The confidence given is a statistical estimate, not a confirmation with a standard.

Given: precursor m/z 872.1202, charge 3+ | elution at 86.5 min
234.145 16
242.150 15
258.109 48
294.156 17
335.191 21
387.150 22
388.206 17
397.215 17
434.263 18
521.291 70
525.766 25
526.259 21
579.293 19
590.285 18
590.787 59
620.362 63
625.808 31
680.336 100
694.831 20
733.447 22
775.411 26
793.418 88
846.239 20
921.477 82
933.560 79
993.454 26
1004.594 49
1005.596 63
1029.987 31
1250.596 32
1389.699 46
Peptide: H(+57.02)VVDATLQEEAC(+57.02)SLASLLVSVTSK
Match probability: 0.45
Not ruled out: (+57.02)-HVVDATLQEEAC(+57.02)SLASLLVSVTSK (prob. 0.25)
Observed mass: 2613.339 Da
Assignments for the first candidate:
m/z 234.145: y2
m/z 335.191: y3
m/z 434.263: y4
m/z 521.291: y5
m/z 620.362: y6
m/z 733.447: y7
m/z 933.560: y9
m/z 1004.594: y10
m/z 294.156: b2
m/z 579.293: b5
m/z 680.336: b6
m/z 793.418: b7
m/z 397.215: b7^2
m/z 921.477: b8
m/z 525.766: b9^2
m/z 590.285: b10^2
m/z 1250.596: b11
m/z 625.808: b11^2
m/z 775.411: b7-H2O
m/z 388.206: b7-H2O^2
m/z 242.150: int(LQ)
m/z 258.109: int(QE)
m/z 387.150: int(QEE)

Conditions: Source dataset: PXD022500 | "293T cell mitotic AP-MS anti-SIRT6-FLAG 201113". Species of origin: Homo sapiens. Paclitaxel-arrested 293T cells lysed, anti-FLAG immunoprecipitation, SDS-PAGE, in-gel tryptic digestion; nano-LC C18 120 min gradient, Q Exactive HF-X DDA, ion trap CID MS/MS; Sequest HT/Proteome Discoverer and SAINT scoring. The sample: strain: HEK293T; material: cells; treatment: paclitaxel (mitotic arrest); time: mitosis; medium: DMEM with 10% fetal bovine serum; extract: anti-FLAG immunoprecipitation, in-gel digest. The protease here was trypsin. The technique used to fragment the peptides was HCD.